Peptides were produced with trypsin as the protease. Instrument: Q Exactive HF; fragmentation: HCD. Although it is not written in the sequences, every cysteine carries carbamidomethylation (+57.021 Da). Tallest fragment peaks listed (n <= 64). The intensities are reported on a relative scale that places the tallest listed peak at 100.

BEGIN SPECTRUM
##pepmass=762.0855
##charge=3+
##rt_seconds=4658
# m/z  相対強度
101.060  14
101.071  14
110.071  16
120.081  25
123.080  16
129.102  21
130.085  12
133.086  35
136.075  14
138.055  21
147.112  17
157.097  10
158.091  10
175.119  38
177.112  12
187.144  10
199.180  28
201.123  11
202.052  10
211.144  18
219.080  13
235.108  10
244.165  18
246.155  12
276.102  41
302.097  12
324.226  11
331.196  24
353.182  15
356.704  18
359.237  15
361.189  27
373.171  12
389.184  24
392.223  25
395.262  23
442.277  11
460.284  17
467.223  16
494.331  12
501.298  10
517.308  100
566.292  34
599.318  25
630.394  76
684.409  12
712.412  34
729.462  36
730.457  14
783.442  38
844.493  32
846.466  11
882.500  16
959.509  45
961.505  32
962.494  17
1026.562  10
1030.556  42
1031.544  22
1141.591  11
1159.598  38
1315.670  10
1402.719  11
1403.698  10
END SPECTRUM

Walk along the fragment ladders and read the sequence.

With m/z 762.0855 and charge 3+, the precursor has a neutral mass of 2283.235 Da.

y ladder from the C-terminus, baseline water + proton = 19.018:
y1 175.119: +156.101 = R
y2 246.155: +71.036 = A
y3 359.237: +113.082 = L/I
y4 460.284: +101.047 = T
y5 517.308: +57.024 = G
y6 630.394: +113.086 = L/I
y7 729.462: +99.068 = V
y8 844.493: +115.031 = D
y9 959.509: +115.016 = D
y10 1030.556: +71.047 = A
y11 1159.598: +129.042 = E
y13 1315.670: +156.072 = tentatively G + V, order unknown
y14 1402.719: +87.049 = S
Subtract the last y ion from the whole peptide (MH+): 881.52 = a gap that this step does not resolve

Start at 1.007 (a proton) and follow the b series from the N-terminus:
b2 219.080: +218.073 = tentatively A + M(+15.99), or M + S, order unknown
b3 276.102: +57.022 = G
b4 389.184: +113.082 = L/I
b6 599.318: +210.134 = tentatively L/I + P, order unknown
b7 712.412: +113.094 = L/I
b8 783.442: +71.030 = A
b9 882.500: +99.058 = V
b11 1026.562: +144.062 = tentatively G + S, order unknown

The complement of y 1315.670 lies 56.98 from b 1026.562: G
The complement of y 1159.598 lies 99.09 from b 1026.562: V

Reading, N- to C-terminus: [218.073]GL[210.134]LAVSGVEADDVLGTLAR (unresolved stretches are given as masses). L stands for leucine or isoleucine, which have the same mass.

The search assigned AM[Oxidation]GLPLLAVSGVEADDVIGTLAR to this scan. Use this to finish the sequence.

218.073: AM[Oxidation], 218.073 by calculation
210.134: PL, 210.137 by calculation
Whole peptide: calculated 2283.214 Da, measured 2283.235.

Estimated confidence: 0.90
Ions assigned: {"129.10": "int. GV-CO", "157.10": "int. GV", "158.09": "y1-NH3", "175.12": "y1", "211.14": "int. LP", "219.08": "b2", "246.16": "y2", "276.10": "b3", "302.10": "int. ADD", "324.23": "int. LPL", "359.24": "y3", "361.19": "a4", "373.17": "int. SGVE", "389.18": "b4", "395.26": "int. PLLA", "442.28": "y4-H2O", "460.28": "y4", "494.33": "int. PLLAV", "517.31": "y5", "599.32": "b6", "630.39": "y6", "684.41": "a7", "712.41": "b7", "729.46": "y7", "783.44": "b8", "844.49": "y8", "882.50": "b9", "959.51": "y9", "1026.56": "b11", "1030.56": "y10", "1141.59": "y11-H2O", "1159.60": "y11", "1315.67": "y13", "1402.72": "y14"}